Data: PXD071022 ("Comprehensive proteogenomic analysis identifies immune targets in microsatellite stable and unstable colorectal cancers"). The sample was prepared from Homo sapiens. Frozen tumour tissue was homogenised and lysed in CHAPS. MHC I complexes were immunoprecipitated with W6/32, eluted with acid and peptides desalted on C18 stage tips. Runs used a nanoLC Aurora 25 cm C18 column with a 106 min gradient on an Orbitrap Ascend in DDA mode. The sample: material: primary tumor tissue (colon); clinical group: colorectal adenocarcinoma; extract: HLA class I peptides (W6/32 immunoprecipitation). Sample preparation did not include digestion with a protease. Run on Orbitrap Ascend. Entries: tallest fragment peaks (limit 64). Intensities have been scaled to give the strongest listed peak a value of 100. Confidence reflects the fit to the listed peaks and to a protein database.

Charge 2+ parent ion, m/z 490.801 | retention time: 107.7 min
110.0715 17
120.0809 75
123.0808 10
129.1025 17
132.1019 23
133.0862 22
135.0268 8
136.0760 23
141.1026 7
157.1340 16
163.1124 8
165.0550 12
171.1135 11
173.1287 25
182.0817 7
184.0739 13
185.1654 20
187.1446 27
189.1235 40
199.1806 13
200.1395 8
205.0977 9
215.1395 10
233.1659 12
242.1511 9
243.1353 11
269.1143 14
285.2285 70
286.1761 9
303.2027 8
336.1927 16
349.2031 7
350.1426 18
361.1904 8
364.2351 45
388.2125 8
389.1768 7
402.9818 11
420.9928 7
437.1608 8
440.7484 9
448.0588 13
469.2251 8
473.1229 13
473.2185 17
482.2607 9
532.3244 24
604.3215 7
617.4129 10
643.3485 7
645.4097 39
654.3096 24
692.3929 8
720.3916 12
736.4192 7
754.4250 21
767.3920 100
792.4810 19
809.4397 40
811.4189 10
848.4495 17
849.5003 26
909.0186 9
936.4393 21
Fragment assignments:
132.1019: y1 +L
189.1235: y2 +G
336.1927: y3 +F
754.4250: y7
364.2351: b3 +LLH
532.3244: b5 +PA
645.4097: b6 +I
792.4810: b7 +F
849.5003: b8 +G
171.1135: y2-18
199.1806: a2
617.4129: a6
110.0715: imm H
120.0809: imm F
Best hit: LLHPAIFGL 99%
PTMs: none | Calculated monoisotopic mass: 979.5855 Da | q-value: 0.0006 | Protein match: Cystic fibrosis transmembrane conductance regulator (CFTR, P13569) | Residues: 137-145